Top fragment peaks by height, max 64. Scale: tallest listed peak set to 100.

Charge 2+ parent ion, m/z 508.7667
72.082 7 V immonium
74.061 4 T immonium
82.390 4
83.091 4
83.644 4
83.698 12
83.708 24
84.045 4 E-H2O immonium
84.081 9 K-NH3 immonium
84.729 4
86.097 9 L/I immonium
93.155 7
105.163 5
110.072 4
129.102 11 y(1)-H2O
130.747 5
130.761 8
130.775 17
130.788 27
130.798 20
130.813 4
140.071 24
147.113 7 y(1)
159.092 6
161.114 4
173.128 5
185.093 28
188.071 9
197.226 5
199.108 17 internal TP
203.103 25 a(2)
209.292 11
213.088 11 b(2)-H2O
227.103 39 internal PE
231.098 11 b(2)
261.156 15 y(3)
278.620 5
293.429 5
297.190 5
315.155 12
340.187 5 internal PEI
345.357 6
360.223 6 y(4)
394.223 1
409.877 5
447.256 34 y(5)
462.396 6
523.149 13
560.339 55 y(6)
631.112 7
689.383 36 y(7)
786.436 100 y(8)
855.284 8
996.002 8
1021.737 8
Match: ETPEISVGGK
Match confidence: 99%
Next best: none in contention
Mass error: +0.3 ppm; Explained intensity: 55%; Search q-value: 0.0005; Protein's organism: Homo sapiens; Observed mass: 1015.519 Da; Order not fixed by the main ion series: E1-T2

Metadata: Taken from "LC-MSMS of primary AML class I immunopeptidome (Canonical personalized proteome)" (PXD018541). The material is from Homo sapiens. Sample details: material: leukemic blasts; clinical group: acute myeloid leukemia; extract: MHC class I peptides. The peptides were measured without protease digestion. Recorded on Q Exactive HF.